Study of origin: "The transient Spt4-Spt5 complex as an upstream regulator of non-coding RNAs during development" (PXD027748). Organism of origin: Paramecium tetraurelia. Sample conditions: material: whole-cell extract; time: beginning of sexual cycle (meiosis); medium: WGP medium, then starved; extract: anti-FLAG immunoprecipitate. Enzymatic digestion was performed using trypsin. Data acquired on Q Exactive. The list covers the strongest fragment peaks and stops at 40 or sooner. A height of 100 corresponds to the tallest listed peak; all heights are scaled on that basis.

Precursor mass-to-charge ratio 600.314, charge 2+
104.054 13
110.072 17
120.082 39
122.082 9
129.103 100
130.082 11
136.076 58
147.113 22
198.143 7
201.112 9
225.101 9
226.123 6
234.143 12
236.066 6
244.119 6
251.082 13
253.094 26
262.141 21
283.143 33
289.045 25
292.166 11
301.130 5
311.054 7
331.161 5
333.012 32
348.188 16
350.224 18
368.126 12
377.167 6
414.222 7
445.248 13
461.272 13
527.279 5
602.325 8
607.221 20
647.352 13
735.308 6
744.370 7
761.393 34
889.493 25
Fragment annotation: {"147.113": "y(1) +K", "234.143": "y(2) +S", "348.188": "y(3) +N", "461.272": "y(4) +I", "647.352": "y(5) +W", "761.393": "y(6) +N", "889.493": "y(7) +K", "445.248": "y(7)^2", "129.103": "y(1)-18", "331.161": "y(3)-17", "744.370": "y(6)-17", "283.143": "a(2)", "292.166": "internal YK", "301.130": "internal NW", "120.082": "imm. F", "136.076": "imm. Y"}
Best candidate: FYKNWINSK
Probability correct: 99%
Modifications: none | Elemental formula: C58H82N14O14 | Share of listed intensity explained: 58% | Cleavages seen: 7 of 8 | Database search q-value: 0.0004